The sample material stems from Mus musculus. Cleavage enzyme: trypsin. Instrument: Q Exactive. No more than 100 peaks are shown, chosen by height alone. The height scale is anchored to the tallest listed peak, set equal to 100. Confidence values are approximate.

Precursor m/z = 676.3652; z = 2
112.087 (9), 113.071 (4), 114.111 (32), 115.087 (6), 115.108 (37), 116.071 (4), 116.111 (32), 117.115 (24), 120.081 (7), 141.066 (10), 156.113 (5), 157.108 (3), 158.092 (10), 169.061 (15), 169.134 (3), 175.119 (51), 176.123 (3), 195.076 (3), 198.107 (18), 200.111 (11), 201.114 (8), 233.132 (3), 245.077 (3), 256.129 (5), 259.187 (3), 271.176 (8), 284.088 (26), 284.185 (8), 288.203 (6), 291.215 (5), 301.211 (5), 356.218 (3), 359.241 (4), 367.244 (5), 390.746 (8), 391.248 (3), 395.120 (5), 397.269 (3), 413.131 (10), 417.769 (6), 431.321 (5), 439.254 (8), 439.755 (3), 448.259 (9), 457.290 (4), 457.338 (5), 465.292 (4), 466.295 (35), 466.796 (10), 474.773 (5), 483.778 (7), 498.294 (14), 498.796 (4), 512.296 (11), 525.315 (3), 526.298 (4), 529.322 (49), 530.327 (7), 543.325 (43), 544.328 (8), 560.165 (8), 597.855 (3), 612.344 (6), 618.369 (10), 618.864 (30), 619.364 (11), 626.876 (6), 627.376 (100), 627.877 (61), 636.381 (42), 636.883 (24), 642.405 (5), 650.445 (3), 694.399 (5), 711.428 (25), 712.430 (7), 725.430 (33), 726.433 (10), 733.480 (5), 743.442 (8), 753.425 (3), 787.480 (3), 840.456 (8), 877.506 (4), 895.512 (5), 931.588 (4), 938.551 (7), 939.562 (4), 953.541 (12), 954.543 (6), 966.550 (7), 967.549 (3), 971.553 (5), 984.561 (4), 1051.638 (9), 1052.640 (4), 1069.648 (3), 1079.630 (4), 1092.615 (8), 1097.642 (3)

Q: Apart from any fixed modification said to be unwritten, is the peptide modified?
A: Yes, modified as follows: an iTRAQ 4-plex tag on the N-terminus and phosphorylation on S5.

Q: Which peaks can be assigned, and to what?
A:
y1 +R	175.119
y2 +L	288.203
y3 +A	359.241
y5 +PS	543.325
b1 +(+144.10)-R	301.211
b3 +ID	529.322
b4 +I	642.405
y1-H2O	157.108
y1-NH3	158.092
y2-NH3	271.176
y5-H2O	525.315
y5-NH3	526.298
y6-H3PO4	612.344
y7-H3PO4	725.430
y8-H3PO4	840.456
y9-H3PO4	953.541
b2-NH3	397.269
b3-NH3	512.296
b5-H3PO4	711.428
b5-H3PO4++	356.218
b7-H3PO4	895.512
b7-H3PO4++	448.259
b8-H3PO4	966.550
b8-H3PO4++	483.778
b9-H3PO4	1079.630
precursor-H3PO4++	627.376
PSA internal	256.129
R-NH3 immonium	112.087
tag reporter	114.111
tag reporter	115.108
tag reporter	116.111
tag reporter	117.115
y1 13C	176.123
b3 13C	530.327
y5 13C	544.328
precursor-H3PO4++ 13C	627.877
b5-H3PO4 13C	712.430
y7-H3PO4 13C	726.433
y9-H3PO4 13C	954.543
b8-H3PO4 13C	967.549

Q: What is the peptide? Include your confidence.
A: (+144.10)-RIDIS(+79.97)PSALR, firm